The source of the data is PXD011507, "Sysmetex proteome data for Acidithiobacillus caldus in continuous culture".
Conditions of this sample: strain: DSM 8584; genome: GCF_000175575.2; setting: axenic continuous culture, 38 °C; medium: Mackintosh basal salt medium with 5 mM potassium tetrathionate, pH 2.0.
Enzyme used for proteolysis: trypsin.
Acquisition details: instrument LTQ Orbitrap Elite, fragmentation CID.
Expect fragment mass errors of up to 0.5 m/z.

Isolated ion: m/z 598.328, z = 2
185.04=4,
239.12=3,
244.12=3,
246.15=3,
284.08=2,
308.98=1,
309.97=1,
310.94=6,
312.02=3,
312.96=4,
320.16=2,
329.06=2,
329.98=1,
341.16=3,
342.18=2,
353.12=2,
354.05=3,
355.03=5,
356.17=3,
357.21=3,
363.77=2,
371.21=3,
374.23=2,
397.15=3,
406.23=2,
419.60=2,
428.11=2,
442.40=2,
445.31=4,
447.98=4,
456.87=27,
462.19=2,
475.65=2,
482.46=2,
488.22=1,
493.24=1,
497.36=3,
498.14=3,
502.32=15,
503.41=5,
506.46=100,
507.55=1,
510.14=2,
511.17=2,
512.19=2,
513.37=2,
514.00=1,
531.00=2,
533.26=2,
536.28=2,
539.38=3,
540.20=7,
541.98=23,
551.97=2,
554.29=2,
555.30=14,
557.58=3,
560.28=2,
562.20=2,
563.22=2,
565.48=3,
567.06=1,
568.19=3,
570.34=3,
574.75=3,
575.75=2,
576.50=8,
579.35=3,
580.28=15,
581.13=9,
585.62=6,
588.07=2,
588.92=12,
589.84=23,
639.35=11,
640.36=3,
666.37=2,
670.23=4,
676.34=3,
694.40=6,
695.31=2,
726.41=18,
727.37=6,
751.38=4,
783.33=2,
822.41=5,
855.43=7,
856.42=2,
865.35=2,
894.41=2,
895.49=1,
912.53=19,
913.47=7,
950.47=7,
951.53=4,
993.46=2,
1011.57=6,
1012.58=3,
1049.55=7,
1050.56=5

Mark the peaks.
- y2, 246.15
- y3, 374.23
- y4, 445.31
- y5, 502.32
- y6, 639.35
- y7, 726.41
- y8, 855.43
- y9, 912.53
- y9++, 456.87
- y10, 1011.57
- y10++, 506.46
- y11++, 541.98
- b2, 185.04
- b4, 341.16
- b7, 694.40
- b8, 751.38
- b9, 822.41
- b10, 950.47
- b11, 1049.55
- b6-H2O, 539.38
- b7-H2O, 676.34
- y5 isotope, 503.41
- y6 isotope, 640.36
- b7 isotope, 695.31
- y7 isotope, 727.37
- y8 isotope, 856.42
- y9 isotope, 913.47
- b10 isotope, 951.53
- y10 isotope, 1012.58
- b11 isotope, 1050.56

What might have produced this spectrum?
LAVGESHGAQVK
Confidence: confident, 99%

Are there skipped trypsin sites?
No missed sites.